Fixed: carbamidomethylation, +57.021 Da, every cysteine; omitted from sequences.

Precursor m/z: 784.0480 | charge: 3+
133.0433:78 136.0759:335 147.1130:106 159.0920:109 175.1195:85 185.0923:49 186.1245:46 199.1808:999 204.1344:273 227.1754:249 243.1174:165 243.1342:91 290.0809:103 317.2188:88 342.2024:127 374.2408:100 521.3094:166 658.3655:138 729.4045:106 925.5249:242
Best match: IIDGGSGYLCEMEPVAHFGLGK
Conf.: 0.90
Modifications: only the fixed ones; Molecular formula: C104H160N26O32S2; Theoretical neutral mass: 2349.1133 Da; Backbone bonds with an ion: 10 of 21; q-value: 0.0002; Organism: Equus caballus
Peak annotations: {"imm(C(cam))": 133.04, "imm(Y)": 136.08, "y1": 147.11, "y2-H2O": 186.12, "a2": 199.18, "y2": 204.13, "b2": 227.18, "int(CE)": 290.08, "y3": 317.22, "b3": 342.20, "y4": 374.24, "y5": 521.31, "y6": 658.37, "y7": 729.40, "y9": 925.52}

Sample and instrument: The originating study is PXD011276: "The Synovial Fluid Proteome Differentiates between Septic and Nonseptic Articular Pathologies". The sample was taken from Equus caballus. Enzyme used for proteolysis: trypsin. Mass spectrometer: Q Exactive.